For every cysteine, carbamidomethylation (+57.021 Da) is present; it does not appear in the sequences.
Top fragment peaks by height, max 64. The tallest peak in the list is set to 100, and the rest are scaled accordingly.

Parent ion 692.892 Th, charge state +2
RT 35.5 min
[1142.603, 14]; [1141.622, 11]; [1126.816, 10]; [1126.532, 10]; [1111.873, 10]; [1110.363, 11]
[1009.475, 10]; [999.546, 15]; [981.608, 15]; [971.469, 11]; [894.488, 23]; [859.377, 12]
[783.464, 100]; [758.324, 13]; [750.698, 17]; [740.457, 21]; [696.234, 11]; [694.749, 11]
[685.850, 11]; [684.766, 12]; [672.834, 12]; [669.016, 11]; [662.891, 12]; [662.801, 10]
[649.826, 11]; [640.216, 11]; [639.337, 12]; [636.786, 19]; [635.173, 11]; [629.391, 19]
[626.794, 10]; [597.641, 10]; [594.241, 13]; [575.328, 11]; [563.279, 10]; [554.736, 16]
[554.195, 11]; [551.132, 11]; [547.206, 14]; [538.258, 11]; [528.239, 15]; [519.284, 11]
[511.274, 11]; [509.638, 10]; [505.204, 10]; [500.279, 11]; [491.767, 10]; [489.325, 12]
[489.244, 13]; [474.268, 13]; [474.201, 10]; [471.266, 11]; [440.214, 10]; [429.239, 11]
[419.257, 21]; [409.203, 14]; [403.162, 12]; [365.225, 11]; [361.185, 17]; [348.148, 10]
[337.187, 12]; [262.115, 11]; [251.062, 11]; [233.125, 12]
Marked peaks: 419.257 y3 +K(carb)TK | 629.391 y5 +PI | 783.464 y7 +PG | 262.115 b2 +FN | 361.185 b3 +V | 474.268 b4 +I | 894.488 y8-NH3
ID: FNVIQPGPIK(carb)TK [0.80] or FNVIQPGPIKTK(carb) [0.05]
The fragments leave the site open.
Measured neutral mass: 1383.769 Da

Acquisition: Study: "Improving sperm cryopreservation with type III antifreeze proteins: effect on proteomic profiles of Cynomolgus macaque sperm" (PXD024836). Sample details: organism: Macaca fascicularis; material: sperm. The digest was prepared with trypsin. MS used: timsTOF Pro.